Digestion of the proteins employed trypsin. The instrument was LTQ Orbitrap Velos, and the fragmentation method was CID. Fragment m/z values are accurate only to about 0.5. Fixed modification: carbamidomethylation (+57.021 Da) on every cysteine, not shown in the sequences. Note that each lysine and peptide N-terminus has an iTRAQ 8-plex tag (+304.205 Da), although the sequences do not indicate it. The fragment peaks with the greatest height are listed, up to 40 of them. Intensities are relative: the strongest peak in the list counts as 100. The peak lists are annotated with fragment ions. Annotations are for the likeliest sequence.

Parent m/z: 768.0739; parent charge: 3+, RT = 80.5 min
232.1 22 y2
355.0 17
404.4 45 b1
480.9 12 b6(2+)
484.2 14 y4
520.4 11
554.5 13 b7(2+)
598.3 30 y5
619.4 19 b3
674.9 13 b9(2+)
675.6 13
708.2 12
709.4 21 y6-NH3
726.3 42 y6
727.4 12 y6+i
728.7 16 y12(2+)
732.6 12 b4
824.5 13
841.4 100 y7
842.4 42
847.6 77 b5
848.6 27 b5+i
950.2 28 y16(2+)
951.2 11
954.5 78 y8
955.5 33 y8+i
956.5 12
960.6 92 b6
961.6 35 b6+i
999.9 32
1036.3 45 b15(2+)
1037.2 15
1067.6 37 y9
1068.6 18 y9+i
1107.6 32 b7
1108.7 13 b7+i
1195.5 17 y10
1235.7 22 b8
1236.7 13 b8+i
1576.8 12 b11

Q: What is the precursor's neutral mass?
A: M = (m/z − 1.00728) × 3 = 2301.200 Da.

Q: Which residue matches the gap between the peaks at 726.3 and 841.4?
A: The gap amounts to 115.1; the matching residue is aspartate (D) at residue mass 115.0.

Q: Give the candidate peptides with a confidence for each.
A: {"VSQLDLFQLLDQNHDGR": "confident, 99%"}

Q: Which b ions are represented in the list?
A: b1, b3, b4, b5, b6, b7, b8, b9, b11 and b15.